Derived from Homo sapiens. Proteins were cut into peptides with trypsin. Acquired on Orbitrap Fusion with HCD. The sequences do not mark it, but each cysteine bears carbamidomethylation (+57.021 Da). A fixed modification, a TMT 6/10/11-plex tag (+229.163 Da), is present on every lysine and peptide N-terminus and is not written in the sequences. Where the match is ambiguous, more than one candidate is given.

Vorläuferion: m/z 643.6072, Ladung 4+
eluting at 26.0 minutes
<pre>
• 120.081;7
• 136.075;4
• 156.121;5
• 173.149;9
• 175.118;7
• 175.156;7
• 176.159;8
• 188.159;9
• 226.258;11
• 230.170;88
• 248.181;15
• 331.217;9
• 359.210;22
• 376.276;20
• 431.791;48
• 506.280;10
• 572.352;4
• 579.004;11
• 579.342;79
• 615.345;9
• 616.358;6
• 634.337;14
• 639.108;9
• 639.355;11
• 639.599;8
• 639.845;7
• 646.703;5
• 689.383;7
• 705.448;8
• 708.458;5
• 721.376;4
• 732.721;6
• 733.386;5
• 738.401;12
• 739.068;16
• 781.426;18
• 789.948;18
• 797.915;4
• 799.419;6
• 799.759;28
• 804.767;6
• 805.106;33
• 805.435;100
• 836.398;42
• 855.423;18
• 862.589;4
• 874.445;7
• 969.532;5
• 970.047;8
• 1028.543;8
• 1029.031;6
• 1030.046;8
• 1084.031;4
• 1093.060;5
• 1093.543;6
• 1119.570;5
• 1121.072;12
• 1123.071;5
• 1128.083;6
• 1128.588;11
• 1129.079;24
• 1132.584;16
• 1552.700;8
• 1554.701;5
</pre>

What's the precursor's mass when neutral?
Neutral mass = 4 × (m/z − 1.00728) = 2570.400 Da.

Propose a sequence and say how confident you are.
EFQSDGSKQEDKEK
Reliability: high

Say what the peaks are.
immonium F at 120.081; intact tag at 230.170; a1 at 331.217; b1 at 359.210; y1 at 376.276; y3(2+) at 431.791; b2 at 506.280; y9(3+) at 579.342; b3 at 634.337; parent-18(4+) at 639.108; parent-17(4+) at 639.355; y11(3+) at 646.703; y12(3+) at 689.383; b4 at 721.376; b13(3+) at 732.721; b9(2+) at 733.386; y13(3+) at 738.401; b10(2+) at 797.915; b5 at 836.398; b11(2+) at 855.423; y3 at 862.589; y11(2+) at 969.532

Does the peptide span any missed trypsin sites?
2, located after K8 and K12.

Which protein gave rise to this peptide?
THO complex subunit 2 (THOC2, Q8NI27), residues 462 to 475.

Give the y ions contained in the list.
y1, y3, y9, y11, y12 and y13.